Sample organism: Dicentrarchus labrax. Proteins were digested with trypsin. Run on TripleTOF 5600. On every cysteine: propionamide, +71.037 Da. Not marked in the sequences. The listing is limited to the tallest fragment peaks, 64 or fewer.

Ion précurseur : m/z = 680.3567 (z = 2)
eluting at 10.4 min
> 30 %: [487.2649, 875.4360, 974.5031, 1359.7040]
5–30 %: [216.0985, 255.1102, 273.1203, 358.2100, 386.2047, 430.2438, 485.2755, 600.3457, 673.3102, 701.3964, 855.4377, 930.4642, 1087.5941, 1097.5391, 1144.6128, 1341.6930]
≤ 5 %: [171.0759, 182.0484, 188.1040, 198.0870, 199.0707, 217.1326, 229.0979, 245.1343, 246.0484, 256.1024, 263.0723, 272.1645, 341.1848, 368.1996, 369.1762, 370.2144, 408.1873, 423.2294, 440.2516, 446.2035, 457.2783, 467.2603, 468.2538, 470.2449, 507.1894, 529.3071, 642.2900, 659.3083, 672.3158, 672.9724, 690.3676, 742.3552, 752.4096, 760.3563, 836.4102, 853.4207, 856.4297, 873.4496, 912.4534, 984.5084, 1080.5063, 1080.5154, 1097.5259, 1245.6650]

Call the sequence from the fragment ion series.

Precursor (2+) at m/z 680.3567: neutral mass 1358.699 Da.

y series, read from the C-terminus, starting from water plus a proton (19.018):
y(n) 430.2438: +411.2260 = an open gap
y(n) 487.2649: +57.0211 = G
y(n) 600.3457: +113.0808 = L/I
y(n) 701.3964: +101.0507 = T
y(n) 875.4360: +174.0396 = C(+71.04)
y(n) 974.5031: +99.0671 = V
y(n) 1087.5941: +113.0910 = L/I
y(n) 1144.6128: +57.0187 = G
y(n) 1245.6650: +101.0522 = T
From the last y ion to the intact peptide (MH+): 114.04 = N

b ions, from the N-terminus, starting at a proton (1.007):
b2 216.0985: +215.0912 = a gap consistent with N + T, or Q + S
b3 273.1203: +57.0218 = G
b4 386.2047: +113.0844 = L/I
b5 485.2755: +99.0708 = V
b6 659.3083: +174.0328 = C(+71.04)
b7 760.3563: +101.0480 = T
b8 873.4496: +113.0933 = L/I
b9 930.4642: +57.0146 = G
Gap between the last b ion and the whole peptide (MH+, less water): 411.23 = an open gap

From these steps alone: NTGLVCTLG<gap 411.2260>. Each L may be isoleucine.

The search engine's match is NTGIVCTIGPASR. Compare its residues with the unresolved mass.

PASR accounts for the 411.2260 gap (calc. 411.223).
The whole peptide comes to 1358.698 Da, against 1358.699 measured.

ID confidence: firm, 99%
Assigned peaks: 430.2438 y4, 487.2649 y5, 600.3457 y6, 701.3964 y7, 875.4360 y8, 974.5031 y9, 1087.5941 y10, 1144.6128 y11, 1245.6650 y12, 216.0985 b2, 273.1203 b3, 386.2047 b4, 485.2755 b5, 659.3083 b6, 760.3563 b7, 873.4496 b8, 930.4642 b9, 198.0870 b2-18, 199.0707 b2-17, 255.1102 b3-18, 368.1996 b4-18, 369.1762 b4-17, 467.2603 b5-18, 468.2538 b5-17, 642.2900 b6-17, 742.3552 b7-18, 855.4377 b8-18, 856.4297 b8-17, 912.4534 b9-18, 188.1040 a2, 358.2100 a4, 457.2783 a5, 1359.7040 precursor